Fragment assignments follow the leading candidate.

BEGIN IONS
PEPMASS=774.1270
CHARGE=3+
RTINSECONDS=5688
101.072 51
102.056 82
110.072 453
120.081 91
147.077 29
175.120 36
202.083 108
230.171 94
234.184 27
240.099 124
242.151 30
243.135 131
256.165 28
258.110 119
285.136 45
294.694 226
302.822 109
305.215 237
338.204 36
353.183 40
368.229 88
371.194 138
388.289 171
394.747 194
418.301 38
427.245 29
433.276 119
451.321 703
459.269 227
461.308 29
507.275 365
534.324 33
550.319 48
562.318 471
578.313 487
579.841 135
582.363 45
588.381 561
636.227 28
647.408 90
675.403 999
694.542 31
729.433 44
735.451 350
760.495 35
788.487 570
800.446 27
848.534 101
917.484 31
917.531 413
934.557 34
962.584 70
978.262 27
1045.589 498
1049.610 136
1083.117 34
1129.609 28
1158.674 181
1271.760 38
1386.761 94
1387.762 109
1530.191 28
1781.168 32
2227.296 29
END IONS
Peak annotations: 451.321 is y1 +K(+304.21), 588.381 is y2 +H, 294.694 is y2^2, 735.451 is y3 +F, 368.229 is y3^2, 848.534 is y4 +I, 962.584 is y5 +N, 1049.610 is y6 +S, 433.276 is b1 +(+304.21)-Q, 562.318 is b2 +E, 675.403 is b3 +I, 788.487 is b4 +I, 917.531 is b5 +E, 1045.589 is b6 +Q, 1158.674 is b7 +L, 1271.760 is b8 +L, 534.324 is a2, 647.408 is a3, 760.495 is a4, 202.083 is int(SN), 240.099 is int(EQ-H2O), 242.151 is int(QL), 243.135 is int(EI), 258.110 is int(EQ), 285.136 is int(FH), 353.183 is int(IEQ-H2O), 371.194 is int(IEQ), 101.072 is Imm-Q, 102.056 is Imm-E, 110.072 is Imm-H, 120.081 is Imm-F, 305.215 is whole tag
Matches: {"(+304.21)-QEIIEQLLSNIFHK(+304.21)": "99%"}
Mass error: +6.2 ppm
Intensity explained: 73%
Bond coverage: 13 of 13
Protein: Serine/threonine-protein phosphatase 6 regulatory subunit 3 (Ppp6r3, Q922D4)
Residues: 245-258
Protein's organism: Mus musculus
Stretches of unproven order: none

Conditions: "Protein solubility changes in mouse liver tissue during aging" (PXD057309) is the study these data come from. Taxon: Mus musculus. The sample: run type: fraction series; material: liver; fraction: 40. Protease for the digest: trypsin. Instrument used: Orbitrap Exploris 480. Fragmentation used: HCD.